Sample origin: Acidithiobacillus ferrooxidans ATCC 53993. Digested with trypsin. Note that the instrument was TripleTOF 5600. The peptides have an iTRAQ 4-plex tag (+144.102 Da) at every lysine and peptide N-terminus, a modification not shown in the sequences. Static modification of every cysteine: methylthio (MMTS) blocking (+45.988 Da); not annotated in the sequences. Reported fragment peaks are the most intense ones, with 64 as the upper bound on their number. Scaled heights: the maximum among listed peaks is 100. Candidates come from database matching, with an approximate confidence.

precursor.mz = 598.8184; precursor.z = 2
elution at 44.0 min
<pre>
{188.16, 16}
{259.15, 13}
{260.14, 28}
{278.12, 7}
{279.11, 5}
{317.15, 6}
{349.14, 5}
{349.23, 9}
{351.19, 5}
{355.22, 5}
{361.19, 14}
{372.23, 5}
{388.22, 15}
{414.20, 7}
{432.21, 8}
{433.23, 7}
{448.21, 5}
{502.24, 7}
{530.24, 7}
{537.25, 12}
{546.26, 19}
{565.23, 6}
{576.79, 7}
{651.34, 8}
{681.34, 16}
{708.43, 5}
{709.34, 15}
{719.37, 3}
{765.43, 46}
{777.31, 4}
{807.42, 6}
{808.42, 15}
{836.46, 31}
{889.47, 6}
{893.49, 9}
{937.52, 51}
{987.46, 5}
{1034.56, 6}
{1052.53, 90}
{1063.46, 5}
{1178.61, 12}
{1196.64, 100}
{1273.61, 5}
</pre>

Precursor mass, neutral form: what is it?
Multiplying (m/z − 1.00728) by 2 gives a neutral mass of 1195.622 Da.

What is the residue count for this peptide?
Number of residues: 10.

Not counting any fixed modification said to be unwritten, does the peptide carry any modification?
No, none.

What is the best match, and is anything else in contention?
- DTAGGYVITR: 99%

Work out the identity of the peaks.
937.52 y9, 765.43 y7, 836.46 y8, 260.14 b1, 546.26 b5, 681.34 a6, 808.42 b7, 709.34 b6, 361.19 b2, 372.23 y3-NH3